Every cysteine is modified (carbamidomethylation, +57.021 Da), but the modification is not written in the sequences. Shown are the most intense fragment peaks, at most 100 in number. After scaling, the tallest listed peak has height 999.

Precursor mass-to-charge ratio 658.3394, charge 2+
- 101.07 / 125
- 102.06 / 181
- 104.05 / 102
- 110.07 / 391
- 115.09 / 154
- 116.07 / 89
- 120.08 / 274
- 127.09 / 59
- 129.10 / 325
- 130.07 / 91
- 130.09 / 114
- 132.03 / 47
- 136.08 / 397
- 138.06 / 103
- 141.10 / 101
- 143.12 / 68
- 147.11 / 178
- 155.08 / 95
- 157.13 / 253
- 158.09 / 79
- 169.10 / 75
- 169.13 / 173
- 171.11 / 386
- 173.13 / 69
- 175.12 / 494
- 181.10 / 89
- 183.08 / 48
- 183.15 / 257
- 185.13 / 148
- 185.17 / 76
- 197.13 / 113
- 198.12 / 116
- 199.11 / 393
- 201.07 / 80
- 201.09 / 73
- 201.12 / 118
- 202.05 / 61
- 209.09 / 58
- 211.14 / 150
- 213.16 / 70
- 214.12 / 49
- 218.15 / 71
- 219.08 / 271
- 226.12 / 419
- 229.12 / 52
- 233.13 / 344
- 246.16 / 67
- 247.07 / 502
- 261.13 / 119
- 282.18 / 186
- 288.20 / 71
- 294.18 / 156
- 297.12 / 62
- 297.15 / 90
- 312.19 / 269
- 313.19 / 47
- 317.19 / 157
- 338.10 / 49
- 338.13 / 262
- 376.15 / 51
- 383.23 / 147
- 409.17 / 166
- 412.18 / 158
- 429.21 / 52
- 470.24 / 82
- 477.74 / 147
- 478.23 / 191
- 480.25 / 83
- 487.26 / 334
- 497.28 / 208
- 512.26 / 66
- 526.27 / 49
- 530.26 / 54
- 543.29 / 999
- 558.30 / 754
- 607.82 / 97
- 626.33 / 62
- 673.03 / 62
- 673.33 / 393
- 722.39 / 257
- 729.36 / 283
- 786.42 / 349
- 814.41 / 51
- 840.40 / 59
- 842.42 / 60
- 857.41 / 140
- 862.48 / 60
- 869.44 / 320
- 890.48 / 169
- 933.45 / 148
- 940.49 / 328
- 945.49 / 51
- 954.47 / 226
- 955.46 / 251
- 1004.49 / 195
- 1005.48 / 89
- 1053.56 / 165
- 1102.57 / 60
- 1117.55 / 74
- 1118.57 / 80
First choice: TPLAM(+15.99)LDAPASGR
Estimated confidence: high
Modified residues: oxidation on M5
Chemical formula: C55H94N16O19S
Theoretical neutral mass: 1314.6602 Da
Error: +3.1 ppm
Intensity explained: 33%
Protein: Phosphoribosylformylglycinamidine synthase (purL, A0ABR4RA34)
Position in protein: 728-740
Precursor neutral mass: 1314.664 Da
Order not shown by the fragments: P9-G12
Assigned peaks: 104.05: immonium M; 158.09: y1-NH3; 171.11: a2; 175.12: y1; 181.10: b2-H2O; 199.11: b2; 282.18: int PLA; 294.18: b3-H2O; 312.19: b3; 376.15: int M(+15.99)LD; 383.23: b4; 429.21: int PLAM(+15.99); 470.24: y5-NH3; 487.26: y5; 512.26: b5-H2O; 530.26: b5; 558.30: y6; 607.82: y12 2+; 673.33: y7; 786.42: y8; 869.44: y9-CH4SO; 933.45: y9; 940.49: y10-CH4SO; 1004.49: y10; 1117.55: y11; 1118.57: y11 M+1

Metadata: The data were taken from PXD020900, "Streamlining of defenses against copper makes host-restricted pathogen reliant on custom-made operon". The sample was sourced from Bordetella bronchiseptica. Sample conditions: material: cells; medium: Stainer-Scholte medium. Enzyme used for proteolysis: trypsin. Instrument used: Q Exactive.